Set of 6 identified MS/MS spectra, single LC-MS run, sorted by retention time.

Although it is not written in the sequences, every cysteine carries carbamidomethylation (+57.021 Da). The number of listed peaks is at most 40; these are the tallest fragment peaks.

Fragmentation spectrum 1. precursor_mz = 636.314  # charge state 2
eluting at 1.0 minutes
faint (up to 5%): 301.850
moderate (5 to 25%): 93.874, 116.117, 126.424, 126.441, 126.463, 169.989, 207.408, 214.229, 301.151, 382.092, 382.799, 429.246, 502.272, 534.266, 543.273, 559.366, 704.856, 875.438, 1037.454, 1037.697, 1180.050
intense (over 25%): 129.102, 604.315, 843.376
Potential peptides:
#1 KGDKPHEM(ox)KW, good, 90%
Chemical formula: C56H86N16O16S
Cleavages seen: 3 of 9
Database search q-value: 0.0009
Residues whose order the peaks leave open: K1-D3, P5-K9
What each peak is: y6 = 843.376 | b3 = 301.151 | b4 = 429.246 | b9(2+) = 534.266 | b8-64 = 875.438 | precursor-64(2+) = 604.315

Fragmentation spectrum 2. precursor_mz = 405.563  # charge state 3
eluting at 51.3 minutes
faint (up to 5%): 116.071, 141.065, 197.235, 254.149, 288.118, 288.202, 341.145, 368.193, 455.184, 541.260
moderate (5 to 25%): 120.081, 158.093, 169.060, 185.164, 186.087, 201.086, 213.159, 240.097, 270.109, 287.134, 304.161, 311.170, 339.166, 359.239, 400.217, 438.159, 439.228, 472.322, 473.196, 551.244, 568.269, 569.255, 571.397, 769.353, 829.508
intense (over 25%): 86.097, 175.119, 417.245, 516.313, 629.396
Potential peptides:
#1 ANAESILVLER, firm, 99%
Chemical formula: C52H91N15O18
Cleavages seen: 8 of 10
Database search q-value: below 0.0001
Residues whose order the peaks leave open: A1-N2, A3-E4
What each peak is: y1 = 175.119 | y2 = 304.161 | y3 = 417.245 | y4 = 516.313 | y5 = 629.396 | y7 = 829.508 | b2 = 186.087 | b5 = 473.196 | y2-17 = 287.134 | y3-17 = 400.217 | b2-17 = 169.060 | b3-17 = 240.097 | b5-18 = 455.184 | b6-18 = 568.269 | b6-17 = 569.255 | a2 = 158.093 | int(LV-28) = 185.164 | int(AE) = 201.086 | int(LV) = 213.159 | int(AES-18) = 270.109 | int(AES) = 288.118 | imm L/I = 86.097

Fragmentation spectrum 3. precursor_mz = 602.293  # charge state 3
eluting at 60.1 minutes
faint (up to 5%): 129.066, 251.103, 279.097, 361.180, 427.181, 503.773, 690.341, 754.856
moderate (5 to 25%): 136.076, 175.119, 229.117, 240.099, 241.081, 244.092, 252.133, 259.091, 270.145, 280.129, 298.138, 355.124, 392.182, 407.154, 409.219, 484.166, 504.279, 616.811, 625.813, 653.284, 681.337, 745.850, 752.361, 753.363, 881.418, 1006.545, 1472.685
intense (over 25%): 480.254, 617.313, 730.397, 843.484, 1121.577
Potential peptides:
#1 (pyro)-QSVEEQDYLIHAYAR, good, 90%
Chemical formula: C80H117N21O27
Cleavages seen: 10 of 14
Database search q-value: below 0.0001
Residues whose order the peaks leave open: Q1-V3, E5-Q6, Y13-A14
What each peak is: y1 = 175.119 | y3 = 409.219 | y4 = 480.254 | y5 = 617.313 | y6 = 730.397 | y7 = 843.484 | y8 = 1006.545 | y8(2+) = 503.773 | y9 = 1121.577 | b3 = 298.138 | b4 = 427.181 | y10-17(2+) = 616.811 | y12-17(2+) = 745.850 | b3-18 = 280.129 | a3 = 270.145 | int(VE) = 229.117 | int(EE-18) = 241.081 | int(QD) = 244.092 | int(DY-28) = 251.103 | int(EE) = 259.091 | int(DY) = 279.097 | int(DYL) = 392.182 | int(QDY) = 407.154 | imm Y = 136.076

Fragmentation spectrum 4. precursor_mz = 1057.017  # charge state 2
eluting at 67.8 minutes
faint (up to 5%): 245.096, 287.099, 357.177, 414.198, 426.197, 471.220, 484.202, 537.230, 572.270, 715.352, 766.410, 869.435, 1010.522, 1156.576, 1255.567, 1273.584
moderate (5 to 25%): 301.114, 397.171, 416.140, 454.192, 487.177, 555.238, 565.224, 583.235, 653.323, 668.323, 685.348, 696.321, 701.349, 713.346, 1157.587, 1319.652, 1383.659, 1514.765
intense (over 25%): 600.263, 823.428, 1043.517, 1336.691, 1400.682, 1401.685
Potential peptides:
#1 LADGNEIPM(ox)LGYGLGTANYK, good, 90%
Chemical formula: C93H145N23O31S
Cleavages seen: 8 of 19
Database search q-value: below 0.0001
Residues whose order the peaks leave open: L1-G4, P8-L10, G11-Y12, G15-K20
What each peak is: y6 = 653.323 | y7 = 766.410 | y8 = 823.428 | y10 = 1043.517 | y13 = 1400.682 | b4 = 357.177 | b5 = 471.220 | b6 = 600.263 | b7 = 713.346 | y13-64 = 1336.691 | y13-17 = 1383.659 | b5-17 = 454.192 | b6-17 = 583.235 | b7-17 = 696.321 | b12-17 = 1273.584 | a6 = 572.270 | a7 = 685.348 | int(PM(ox)) = 245.096 | int(DGN) = 287.099 | int(GNE) = 301.114 | int(GNEI) = 414.198 | int(DGNE) = 416.140 | y13 M+1 = 1401.685

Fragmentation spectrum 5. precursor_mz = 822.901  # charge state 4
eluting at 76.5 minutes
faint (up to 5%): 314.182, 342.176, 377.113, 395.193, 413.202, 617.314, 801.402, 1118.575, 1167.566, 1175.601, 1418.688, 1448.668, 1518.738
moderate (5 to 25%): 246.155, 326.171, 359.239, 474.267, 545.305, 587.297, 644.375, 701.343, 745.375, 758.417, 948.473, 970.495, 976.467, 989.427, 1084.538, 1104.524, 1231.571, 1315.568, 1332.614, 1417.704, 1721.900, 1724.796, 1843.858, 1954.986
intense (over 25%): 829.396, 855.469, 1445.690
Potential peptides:
#1 LRDMANQFQGGGGLPDISSLM(ox)NDPNVADLAR, firm, 99%
Chemical formula: C137H222N42O48S2
Cleavages seen: 18 of 30
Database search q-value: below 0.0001
Residues whose order the peaks leave open: L1-A5, P15-I17, S18-L20, A30-R31
What each peak is: y2 = 246.155 | y3 = 359.239 | y4 = 474.267 | y5 = 545.305 | y6 = 644.375 | y7 = 758.417 | y8 = 855.469 | y9 = 970.495 | y10 = 1084.538 | y11 = 1231.571 | y14 = 1518.738 | b5 = 587.297 | b6 = 701.343 | b7 = 829.396 | b8 = 976.467 | b9 = 1104.524 | b13 = 1332.614 | b14 = 1445.690 | a7 = 801.402 | a8 = 948.473 | a14 = 1417.704 | int(LPD) = 326.171 | int(M(ox)ND) = 377.113 | int(PDIS) = 413.202

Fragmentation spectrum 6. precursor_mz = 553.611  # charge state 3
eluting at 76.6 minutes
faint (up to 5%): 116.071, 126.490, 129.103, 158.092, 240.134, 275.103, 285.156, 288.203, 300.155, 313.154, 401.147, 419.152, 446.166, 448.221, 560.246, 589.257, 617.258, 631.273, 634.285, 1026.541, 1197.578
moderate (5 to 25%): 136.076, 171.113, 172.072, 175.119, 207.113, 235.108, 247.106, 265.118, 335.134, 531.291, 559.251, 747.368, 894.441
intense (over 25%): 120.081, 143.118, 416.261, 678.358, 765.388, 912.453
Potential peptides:
#1 AVEYGNLFSFDQIR, firm, 99%
Chemical formula: C76H111N19O23
Cleavages seen: 10 of 13
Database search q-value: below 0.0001
Residues whose order the peaks leave open: A1-V2, Y4-N6
What each peak is: y1 = 175.119 | y2 = 288.203 | y3 = 416.261 | y4 = 531.291 | y5 = 678.358 | y6 = 765.388 | y7 = 912.453 | b2 = 171.113 | b3 = 300.155 | b6 = 634.285 | b7 = 747.368 | b8 = 894.441 | y1-17 = 158.092 | y7-17(2+) = 448.221 | b6-17 = 617.258 | a2 = 143.118 | int(GN) = 172.072 | int(FS-28) = 207.113 | int(FS) = 235.108 | int(GNL) = 285.156 | int(YGN) = 335.134 | imm F = 120.081 | imm Y = 136.076

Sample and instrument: Taxonomy: Sordaria macrospora. Experimental condition: strain: R19027 (wild type); genotype: wild type; genome: PRJNA391581; material: mycelium; time: 7 days; medium: BMM liquid medium; method: trypsin digestion, pH 8. The proteins underwent trypsin digestion.